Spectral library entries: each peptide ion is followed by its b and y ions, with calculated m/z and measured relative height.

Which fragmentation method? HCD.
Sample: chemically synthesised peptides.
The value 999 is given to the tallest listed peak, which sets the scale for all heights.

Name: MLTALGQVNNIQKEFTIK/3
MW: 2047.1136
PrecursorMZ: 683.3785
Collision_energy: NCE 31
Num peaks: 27
147.113 200 y1
245.132 450 b2
260.197 140 y2
346.180 170 b3
361.245 110 y3
417.217 90 b4
508.313 100 y4
530.301 40 b5
560.822 20 y9^2
587.322 10 b6
617.843 80 y10^2
637.356 110 y5
667.377 180 y11^2
731.407 110 y12^2
759.917 999 y13^2
765.451 110 y6
816.459 629 y14^2
844.445 20 b15^2
851.978 410 y15^2
893.509 200 y7
902.502 949 y16^2
959.044 130 y17^2
1006.593 80 y8
1120.636 60 y9
1234.679 190 y10
1333.747 100 y11
1518.828 20 y13

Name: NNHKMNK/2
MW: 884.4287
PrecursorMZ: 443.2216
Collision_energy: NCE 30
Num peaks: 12
147.113 999 y1
229.093 140 b2
261.156 340 y2
329.179 320 y5^2
366.152 220 b3
386.200 330 y6^2
392.196 400 y3
494.247 130 b4
520.291 360 y4
625.287 230 b5
657.350 559 y5
739.330 140 b6

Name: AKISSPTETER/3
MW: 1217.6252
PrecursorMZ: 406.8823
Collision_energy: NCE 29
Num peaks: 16
175.119 400 y1
200.139 70 b2
203.108 60 y3^2
292.674 90 b6^2
304.162 190 y2
366.680 90 y6^2
400.255 200 b4
405.209 849 y3
487.287 749 b5
522.764 30 b10^2
534.252 999 y4
584.340 30 b6
635.299 400 y5
685.388 50 b7
732.352 80 y6
819.384 60 y7

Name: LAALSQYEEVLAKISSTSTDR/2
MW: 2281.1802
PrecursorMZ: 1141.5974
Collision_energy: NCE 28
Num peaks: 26
175.119 440 y1
185.128 190 b2
256.166 579 b3
369.250 190 b4
579.273 160 y5
666.305 260 y6
747.404 160 b7
753.337 999 y7
866.421 829 y8
876.446 150 b8
957.476 519 y17^2
994.516 869 y9
1005.489 280 b9
1014.018 330 y18^2
1049.537 470 y19^2
1065.553 829 y10
1104.557 360 b10
1178.638 829 y11
1217.641 200 b11
1277.706 280 y12
1406.749 420 y13
1529.857 340 b14
1535.791 440 y14
1698.854 699 y15
1826.913 140 y16
1913.945 270 y17

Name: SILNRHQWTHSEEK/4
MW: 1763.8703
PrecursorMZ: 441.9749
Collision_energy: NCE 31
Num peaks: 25
147.113 170 y1
201.123 180 b2
203.103 130 y3^2
276.155 190 y2
306.143 20 y7^3
315.148 40 y5^2
365.672 30 y6^2
405.198 20 y3
425.238 30 b7^2
446.550 20 y10^3
458.712 30 y7^2
484.564 160 y11^3
492.230 190 y4
518.278 90 b8^2
522.259 999 y12^3
559.953 50 y13^3
568.802 30 b9^2
591.270 40 y9^2
629.289 150 y5
669.321 40 y10^2
721.410 10 b6
726.342 120 y11^2
730.337 140 y6
782.884 20 y12^2
916.416 70 y7